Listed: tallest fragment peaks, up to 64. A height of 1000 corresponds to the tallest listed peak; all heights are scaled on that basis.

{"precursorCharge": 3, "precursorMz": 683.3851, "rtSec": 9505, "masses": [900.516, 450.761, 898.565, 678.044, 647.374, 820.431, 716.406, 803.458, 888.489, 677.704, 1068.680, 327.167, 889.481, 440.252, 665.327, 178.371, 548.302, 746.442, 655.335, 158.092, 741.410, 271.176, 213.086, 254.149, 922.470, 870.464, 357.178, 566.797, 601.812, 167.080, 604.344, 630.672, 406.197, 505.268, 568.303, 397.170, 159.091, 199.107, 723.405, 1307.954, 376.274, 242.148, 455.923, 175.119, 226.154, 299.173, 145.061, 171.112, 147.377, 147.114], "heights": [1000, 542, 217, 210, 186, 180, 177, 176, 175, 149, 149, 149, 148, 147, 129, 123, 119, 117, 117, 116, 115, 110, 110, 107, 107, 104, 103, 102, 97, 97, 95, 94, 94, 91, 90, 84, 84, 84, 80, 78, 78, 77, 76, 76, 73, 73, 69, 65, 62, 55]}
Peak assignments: y9+ at 900.516; y9++ at 450.761; precursor-NH3+++ 13C at 678.044; y6+ at 647.374; y8+ at 803.458; b9+ at 888.489; precursor-NH3+++ at 677.704; int(PGVVS) at 440.252; y5+ at 548.302; y7+ at 746.442; b8+ at 741.410; b3-H2O+ at 254.149; b9-H2O+ at 870.464; b8-H2O+ at 723.405; b2+ at 171.112; y1+ at 147.114
Peptide: IGTADVLAFFLPGVVSQVSK
Probability: 90%
Elemental formula: C96H154N22O27
Monoisotopic mass: 2047.1354 Da
Precursor error: -0.9 ppm
Share of listed intensity explained: 48%
Backbone bonds with an ion: 9 of 19
Observed mass: 2047.133 Da
Stretches of unproven order: I1-G2, T3-A8, F10-L11, S16-S19

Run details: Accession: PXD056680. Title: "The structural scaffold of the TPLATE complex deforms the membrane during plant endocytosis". In terms of species, the sample is from Arabidopsis thaliana. Protein digestion was performed with trypsin.